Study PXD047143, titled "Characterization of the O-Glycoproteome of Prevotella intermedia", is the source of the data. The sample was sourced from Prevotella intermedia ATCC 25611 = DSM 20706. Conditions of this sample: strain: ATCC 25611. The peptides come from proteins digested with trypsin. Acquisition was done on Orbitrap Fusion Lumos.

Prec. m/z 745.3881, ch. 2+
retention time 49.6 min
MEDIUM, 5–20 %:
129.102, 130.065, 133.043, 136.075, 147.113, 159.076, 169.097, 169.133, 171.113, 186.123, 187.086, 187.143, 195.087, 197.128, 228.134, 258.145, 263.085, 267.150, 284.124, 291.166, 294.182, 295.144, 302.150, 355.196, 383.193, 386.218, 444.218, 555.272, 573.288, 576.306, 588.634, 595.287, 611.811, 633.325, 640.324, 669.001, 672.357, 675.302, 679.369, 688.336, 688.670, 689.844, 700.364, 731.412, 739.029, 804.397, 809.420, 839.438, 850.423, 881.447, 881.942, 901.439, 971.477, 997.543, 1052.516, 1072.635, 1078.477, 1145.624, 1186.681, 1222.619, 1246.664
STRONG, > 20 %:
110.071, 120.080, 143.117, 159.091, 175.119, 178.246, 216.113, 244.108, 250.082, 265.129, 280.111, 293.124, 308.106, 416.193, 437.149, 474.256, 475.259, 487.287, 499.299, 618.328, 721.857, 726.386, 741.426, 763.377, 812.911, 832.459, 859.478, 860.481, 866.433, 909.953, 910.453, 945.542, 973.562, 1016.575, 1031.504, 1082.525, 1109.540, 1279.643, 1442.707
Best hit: GWTEALTLMPVGSK (very strong, 99%)
Molecular formula: C67H108N16O20S | Mass error: -2.0 ppm | Intensity explained: 18% | Bond coverage: 10 of 13 | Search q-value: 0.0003 | Observed mass: 1488.762 Da
Peaks accounted for: 129.102 = y1-H2O; 147.113 = y1; 159.091 = immonium W; 216.113 = a2; 244.108 = b2; 291.166 = y3; 487.287 = y5; 618.328 = y6; 731.412 = y7; 832.459 = y8; 945.542 = y9; 1016.575 = y10; 1082.525 = b10-H2O; 1145.624 = y11; 1246.664 = y12
Apparently also in the isolation window: C[+57.0215]FEVSAVYGLGWGHVFNHR/3 at m/z 745.69, with 175.119 = y1; 308.106 = b2; 437.149 = b3; 573.288 = y4; 672.357 = y5; 809.420 = y6; 866.433 = y7; 1052.516 = y8; 1109.540 = y9; 1222.619 = y10; 1279.643 = y11; 1442.707 = y12